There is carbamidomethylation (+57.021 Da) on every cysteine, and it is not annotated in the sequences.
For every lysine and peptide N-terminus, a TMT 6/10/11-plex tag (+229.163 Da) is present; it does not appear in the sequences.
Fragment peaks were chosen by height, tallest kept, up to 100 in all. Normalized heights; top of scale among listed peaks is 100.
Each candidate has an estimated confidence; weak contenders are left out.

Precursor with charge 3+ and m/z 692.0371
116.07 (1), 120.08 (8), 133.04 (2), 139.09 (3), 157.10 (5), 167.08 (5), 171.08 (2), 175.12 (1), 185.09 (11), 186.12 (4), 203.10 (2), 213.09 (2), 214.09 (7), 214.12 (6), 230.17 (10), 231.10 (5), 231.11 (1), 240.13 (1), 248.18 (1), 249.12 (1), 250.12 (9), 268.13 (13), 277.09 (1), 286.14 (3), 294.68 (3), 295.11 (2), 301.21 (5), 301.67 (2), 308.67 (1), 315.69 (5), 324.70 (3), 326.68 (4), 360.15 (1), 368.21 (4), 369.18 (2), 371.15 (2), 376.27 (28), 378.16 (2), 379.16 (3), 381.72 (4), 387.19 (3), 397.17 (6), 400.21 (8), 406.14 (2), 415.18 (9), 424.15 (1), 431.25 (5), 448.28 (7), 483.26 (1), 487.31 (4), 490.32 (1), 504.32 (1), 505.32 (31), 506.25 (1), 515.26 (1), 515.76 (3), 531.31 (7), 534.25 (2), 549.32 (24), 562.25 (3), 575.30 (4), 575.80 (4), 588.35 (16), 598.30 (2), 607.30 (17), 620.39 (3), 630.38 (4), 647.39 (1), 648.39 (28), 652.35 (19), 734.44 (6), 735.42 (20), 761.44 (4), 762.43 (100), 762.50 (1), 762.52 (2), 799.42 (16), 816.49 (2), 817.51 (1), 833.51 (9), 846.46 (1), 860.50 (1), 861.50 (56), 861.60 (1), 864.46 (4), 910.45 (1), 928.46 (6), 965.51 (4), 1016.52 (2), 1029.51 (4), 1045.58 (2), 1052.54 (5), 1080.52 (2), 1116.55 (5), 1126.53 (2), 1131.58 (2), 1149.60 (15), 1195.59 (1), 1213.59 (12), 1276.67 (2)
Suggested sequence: AFTVNVPSTEFM[Oxidation]EK
Probability correct: 99%
Share of listed intensity explained: 86%
Bonds covered: 13 of 13
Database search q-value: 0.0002
Protein match: Flavin reductase family protein (DQK91_03870, A0A6P1ZL31)
Taxon: Oceanidesulfovibrio marinus
Measured neutral mass: 2073.089 Da
Residues whose order the peaks leave open: none
Peak annotations:
120.08 F immonium
157.10 int PS-CO
167.08 int PS-H2O
185.09 int PS
186.12 int VN-CO
203.10 int TE-CO
213.09 int TE-H2O
214.12 int VN
230.17 tag ion
231.10 int TE
231.11 int FT-H2O
249.12 int FT
268.13 int PST-H2O
277.09 int M[Oxidation]E
286.14 int PST
294.68 y_3-CH4SO 2+
295.11 int FM[Oxidation]
301.21 b_1
326.68 y_3 2+
360.15 int TEF-H2O
368.21 y_4-CH4SO 2+
376.27 y_1
378.16 int TEF
400.21 y_4 2+
406.14 int EFM[Oxidation]-H2O
415.18 int PSTE
424.15 int EFM[Oxidation]
448.28 b_2
483.26 y_6-CH4SO 2+
487.31 y_2-H2O
505.32 y_2
506.25 y_6-H2O 2+
515.26 y_6 2+
531.31 b_3-H2O
549.32 b_3
562.25 int PSTEF
575.30 y_8-CH4SO 2+
575.80 y_8-CH4SO 2+ M+1
588.35 y_3-CH4SO
598.30 y_8-H2O 2+
607.30 y_8 2+
620.39 a_4
630.38 b_4-H2O
648.39 b_4
652.35 y_3
734.44 a_5
735.42 y_4-CH4SO
762.43 b_5
799.42 y_4
833.51 a_6
861.50 b_6
864.46 y_5-CH4SO
910.45 y_5-H2O
928.46 y_5
965.51 y_6-CH4SO
1029.51 y_6
1045.58 b_8
1052.54 y_7-CH4SO
1116.55 y_7
1149.60 y_8-CH4SO
1195.59 y_8-H2O
1213.59 y_8

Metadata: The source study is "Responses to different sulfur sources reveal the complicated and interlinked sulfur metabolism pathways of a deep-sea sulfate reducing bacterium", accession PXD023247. Species of origin: Oceanidesulfovibrio marinus. Conditions of this sample: run type: fraction series; strain: CS1; material: cells. The enzyme used for digestion was trypsin. Recorded with HCD fragmentation (instrument: Q Exactive Plus).